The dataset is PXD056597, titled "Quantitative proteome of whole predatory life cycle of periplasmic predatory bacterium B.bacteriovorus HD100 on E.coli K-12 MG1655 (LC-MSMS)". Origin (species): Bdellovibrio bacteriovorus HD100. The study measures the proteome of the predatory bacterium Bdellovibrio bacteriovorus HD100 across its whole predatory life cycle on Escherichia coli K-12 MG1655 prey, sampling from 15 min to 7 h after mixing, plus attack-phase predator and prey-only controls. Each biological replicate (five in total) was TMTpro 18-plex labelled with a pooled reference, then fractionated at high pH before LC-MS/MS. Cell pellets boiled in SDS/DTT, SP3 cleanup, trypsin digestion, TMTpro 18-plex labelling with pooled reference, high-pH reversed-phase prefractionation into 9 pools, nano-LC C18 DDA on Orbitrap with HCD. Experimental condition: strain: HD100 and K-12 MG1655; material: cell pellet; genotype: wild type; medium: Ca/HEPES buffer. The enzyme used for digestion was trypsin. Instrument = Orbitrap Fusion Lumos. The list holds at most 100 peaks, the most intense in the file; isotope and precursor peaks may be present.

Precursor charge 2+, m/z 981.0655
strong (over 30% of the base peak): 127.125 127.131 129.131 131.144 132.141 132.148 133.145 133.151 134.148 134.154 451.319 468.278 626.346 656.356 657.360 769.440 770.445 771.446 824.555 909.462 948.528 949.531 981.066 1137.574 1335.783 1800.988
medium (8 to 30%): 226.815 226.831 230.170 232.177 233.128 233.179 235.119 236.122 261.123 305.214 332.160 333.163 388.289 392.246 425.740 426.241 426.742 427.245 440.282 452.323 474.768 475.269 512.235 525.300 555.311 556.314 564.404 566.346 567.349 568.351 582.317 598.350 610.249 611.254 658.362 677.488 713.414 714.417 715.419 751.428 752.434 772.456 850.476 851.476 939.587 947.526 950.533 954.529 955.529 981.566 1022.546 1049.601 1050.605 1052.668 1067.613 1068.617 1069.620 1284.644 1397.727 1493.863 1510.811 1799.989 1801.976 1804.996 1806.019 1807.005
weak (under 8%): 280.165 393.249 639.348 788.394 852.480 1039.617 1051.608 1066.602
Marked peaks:
  451.319 y1 +K[TMTpro]
  564.404 y2 +I
  677.488 y3 +L
  824.555 y4 +F
  939.587 y5 +D
  1052.668 y6 +I
  1335.783 y9 +PAD
  1493.863 y11 +GT
  468.278 b1 +[TMTpro]-Y
  525.300 b2 +G
  626.346 b3 +T
  909.462 b6 +PAD
  1022.546 b7 +I
  1137.574 b8 +D
  1284.644 b9 +F
  1397.727 b10 +L
  1510.811 b11 +I
  440.282 a1
  598.350 a3
  981.066 prec++
  512.235 internal-PADID
  305.214 cleaved tag
  127.125 reporter ion
  127.131 reporter ion
  129.131 reporter ion
  131.144 reporter ion
  132.141 reporter ion
  132.148 reporter ion
  133.145 reporter ion
  133.151 reporter ion
  134.148 reporter ion
  134.154 reporter ion
  452.323 y1 isotope
  981.566 prec++ isotope
Candidate sequences: {"[TMTpro]-YGTPADIDFLIK[TMTpro]": 0.99}
Modifications: a TMTpro tag on the N-terminus and a TMTpro tag on K12
Monoisotopic mass: 1960.1167 Da
Intensity explained: 55%
Bond coverage: 9 of 11
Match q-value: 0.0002
Protein match: Uncharacterized protein (Bd3460, Q6MHS9)
Position in protein: 174-185
Taxon: Bdellovibrio bacteriovorus
Order not shown by the fragments: P4-D6